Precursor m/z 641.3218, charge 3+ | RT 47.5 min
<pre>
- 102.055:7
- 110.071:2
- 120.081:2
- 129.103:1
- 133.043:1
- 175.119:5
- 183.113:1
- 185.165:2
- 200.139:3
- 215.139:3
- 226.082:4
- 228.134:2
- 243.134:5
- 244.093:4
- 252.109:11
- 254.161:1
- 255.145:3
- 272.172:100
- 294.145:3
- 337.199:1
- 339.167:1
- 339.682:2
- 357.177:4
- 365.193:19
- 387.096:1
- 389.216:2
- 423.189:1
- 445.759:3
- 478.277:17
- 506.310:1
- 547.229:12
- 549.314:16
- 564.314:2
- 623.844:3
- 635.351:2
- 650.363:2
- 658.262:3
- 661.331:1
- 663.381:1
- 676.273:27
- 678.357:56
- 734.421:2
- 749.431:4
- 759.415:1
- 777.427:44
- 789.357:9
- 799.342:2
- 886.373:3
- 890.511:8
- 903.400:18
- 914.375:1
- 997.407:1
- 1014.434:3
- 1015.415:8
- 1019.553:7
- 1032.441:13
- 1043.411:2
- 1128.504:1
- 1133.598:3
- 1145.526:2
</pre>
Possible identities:
1. (carb)-AHLLAEVIENLEC(cam)DPR (confidence 99%)
Calculated monoisotopic mass: 1920.9364 Da
Mass error: +3.7 ppm
Matched intensity: 94%
Measured neutral mass: 1920.944 Da
Residues whose order the peaks leave open: A1-H2, C13-D14
Ion assignments:
175.119,y1 +R
272.172,y2 +P
547.229,y4 +C(cam)D
676.273,y5 +E
789.357,y6 +L
903.400,y7 +N
1032.441,y8 +E
1145.526,y9 +I
252.109,b2 +(carb)-AH
365.193,b3 +L
478.277,b4 +L
549.314,b5 +A
678.357,b6 +E
339.682,b6++
777.427,b7 +V
389.216,b7++
890.511,b8 +I
445.759,b8++
1019.553,b9 +E
1133.598,b10 +N
623.844,b11++ +L
254.161,y2-H2O
255.145,y2-NH3
658.262,y5-H2O
886.373,y7-NH3
1014.434,y8-H2O
1015.415,y8-NH3
1128.504,y9-NH3
759.415,b7-H2O
337.199,a3
650.363,a6
749.431,a7
200.139,internal NL-CO
215.139,internal IE-CO
226.082,internal EN-H2O
228.134,internal NL
243.134,internal IE
244.093,internal EN
339.167,internal IEN-H2O
357.177,internal IEN
102.055,imm E
110.071,imm H
133.043,imm C(cam)

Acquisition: The biological source of the sample is Homo sapiens. Sample details: clinical group: histologically normal; time: fetal; material: ovary; extract: basic reversed-phase peptide fractionation; method: basic reversed-phase fractionation, LTQ Orbitrap Velos; fraction: 18. enzyme=trypsin. Peptide fragmentation: HCD.